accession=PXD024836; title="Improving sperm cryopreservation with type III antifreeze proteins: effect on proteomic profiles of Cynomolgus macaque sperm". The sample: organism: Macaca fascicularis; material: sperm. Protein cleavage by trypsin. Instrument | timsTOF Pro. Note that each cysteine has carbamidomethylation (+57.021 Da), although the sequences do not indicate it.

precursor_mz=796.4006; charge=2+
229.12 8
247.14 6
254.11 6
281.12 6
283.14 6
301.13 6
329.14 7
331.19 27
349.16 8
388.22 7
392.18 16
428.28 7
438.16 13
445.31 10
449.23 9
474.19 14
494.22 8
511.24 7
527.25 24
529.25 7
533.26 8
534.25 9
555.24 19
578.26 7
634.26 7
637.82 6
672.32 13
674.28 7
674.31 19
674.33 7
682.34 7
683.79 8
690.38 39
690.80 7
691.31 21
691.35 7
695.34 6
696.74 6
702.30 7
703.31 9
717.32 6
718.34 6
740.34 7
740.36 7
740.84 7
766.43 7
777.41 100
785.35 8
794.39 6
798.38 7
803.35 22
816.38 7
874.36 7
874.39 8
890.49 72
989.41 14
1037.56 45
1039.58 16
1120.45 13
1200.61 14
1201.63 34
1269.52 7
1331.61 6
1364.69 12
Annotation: 331.19 (y3 +SPK), 690.38 (y6 +PYV), 777.41 (y7 +S), 890.49 (y8 +L), 1037.56 (y9 +F), 1200.61 (y10 +Y), 682.34 (y11++ +Y), 229.12 (b2 +VE), 392.18 (b3 +Y), 555.24 (b4 +Y), 702.30 (b5 +F), 674.31 (a5)
Match: VEYYFLSPYVSPK (confidence 0.99)
Theoretical neutral mass: 1590.7970 Da | Precursor error: -6.5 ppm | Matched intensity: 43% | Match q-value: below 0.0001